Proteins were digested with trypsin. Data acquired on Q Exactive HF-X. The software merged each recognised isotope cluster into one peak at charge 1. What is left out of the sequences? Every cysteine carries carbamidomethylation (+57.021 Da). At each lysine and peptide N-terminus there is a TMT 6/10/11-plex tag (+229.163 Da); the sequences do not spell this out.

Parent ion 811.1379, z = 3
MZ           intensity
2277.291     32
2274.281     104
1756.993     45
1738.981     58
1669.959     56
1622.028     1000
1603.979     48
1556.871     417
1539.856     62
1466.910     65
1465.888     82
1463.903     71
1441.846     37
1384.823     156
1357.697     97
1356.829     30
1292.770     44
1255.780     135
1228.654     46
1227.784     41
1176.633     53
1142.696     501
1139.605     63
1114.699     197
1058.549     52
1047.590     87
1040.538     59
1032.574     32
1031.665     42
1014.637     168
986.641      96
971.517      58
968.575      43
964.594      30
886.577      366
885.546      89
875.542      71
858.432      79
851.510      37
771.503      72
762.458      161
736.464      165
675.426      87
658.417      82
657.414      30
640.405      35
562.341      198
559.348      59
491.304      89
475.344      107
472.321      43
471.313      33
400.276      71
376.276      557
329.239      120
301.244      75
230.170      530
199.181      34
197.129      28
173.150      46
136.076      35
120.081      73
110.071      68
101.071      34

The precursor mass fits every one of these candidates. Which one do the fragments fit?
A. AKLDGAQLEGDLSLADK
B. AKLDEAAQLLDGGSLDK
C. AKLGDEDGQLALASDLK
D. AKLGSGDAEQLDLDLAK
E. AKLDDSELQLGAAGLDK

Option A, AKLDGAQLEGDLSLADK. Series b and y, matched ions: 17 for A, 3 for B, 5 for C, 3 for D and 3 for E.

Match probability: 99%
Annotated peaks:
376.28 y1 +K
491.30 y2 +D
562.34 y3 +A
675.43 y4 +L
762.46 y5 +S
875.54 y6 +L
1047.59 y8 +GD
1176.63 y9 +E
886.58 b4
1014.64 b6 +GA
1142.70 b7 +Q
1255.78 b8 +L
1384.82 b9 +E
1441.85 b10 +G
1556.87 b11 +D
1669.96 b12 +L
1756.99 b13 +S
657.41 y4-H2O
1539.86 b11-NH3
1738.98 b13-H2O
986.64 a6
1114.70 a7
1227.78 a8
1356.83 a9
101.07 imm. Q
230.17 cleaved tag